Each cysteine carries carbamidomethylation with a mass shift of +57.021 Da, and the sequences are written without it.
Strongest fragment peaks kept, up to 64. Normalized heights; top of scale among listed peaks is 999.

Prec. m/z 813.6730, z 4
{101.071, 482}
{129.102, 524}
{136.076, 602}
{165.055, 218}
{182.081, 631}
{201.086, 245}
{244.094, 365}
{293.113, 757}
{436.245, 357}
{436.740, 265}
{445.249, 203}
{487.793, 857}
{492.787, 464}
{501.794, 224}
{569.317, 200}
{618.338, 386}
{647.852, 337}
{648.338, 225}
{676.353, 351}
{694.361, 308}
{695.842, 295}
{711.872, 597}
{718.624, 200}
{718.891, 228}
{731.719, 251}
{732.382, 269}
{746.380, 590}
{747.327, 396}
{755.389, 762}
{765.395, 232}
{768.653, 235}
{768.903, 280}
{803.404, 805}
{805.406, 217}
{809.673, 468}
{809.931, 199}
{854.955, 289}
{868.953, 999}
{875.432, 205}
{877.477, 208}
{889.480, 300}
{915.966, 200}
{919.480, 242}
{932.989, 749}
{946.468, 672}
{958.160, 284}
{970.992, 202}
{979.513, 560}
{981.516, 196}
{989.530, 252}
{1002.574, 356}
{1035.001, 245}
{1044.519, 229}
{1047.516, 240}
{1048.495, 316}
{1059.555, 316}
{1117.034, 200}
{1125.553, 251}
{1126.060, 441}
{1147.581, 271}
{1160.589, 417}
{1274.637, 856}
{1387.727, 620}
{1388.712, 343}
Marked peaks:
ion	m/z
y1 +Y	182.081
y6	747.327
y7 +K	875.432
y8 +A	946.468
y9 +I	1059.555
y10 +T	1160.589
y11 +N	1274.637
y12 +L	1387.727
y12++	694.361
y18++	979.513
y20++ +YE	1125.553
b5	618.338
b8 +IGT	889.480
b8++	445.249
b9 +I	1002.574
b9++	501.794
b11++ +YE	647.852
b12++ +G	676.353
b13++ +A	711.872
b14++ +S	755.389
b16++ +NI	868.953
b17++ +Q	932.989
b18++ +L	989.530
b20+++ +NT	731.719
y2-H2O	293.113
y18-NH3++	970.992
y19-H2O++	1035.001
y20-NH3++	1117.034
b8-H2O++	436.245
b8-NH3++	436.740
b9-H2O++	492.787
b14-H2O++	746.380
b15-H2O++	803.404
internal-AE	201.086
Q immonium	101.071
Y immonium	136.076
y20++ 13C	1126.060
Best match: FRDAKIGTIYEGASNIQLNTIAKHIDAEY
How sure: 99%
Share of listed intensity explained: 68% | Cleavages seen: 16 of 28 | Organism: Homo sapiens | Order not fixed by the main ion series: F1-K5, I6-T8, Y10-E11, N15-I16, H24-E28

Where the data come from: Species of origin: Homo sapiens. Ion dissociation was performed by HCD.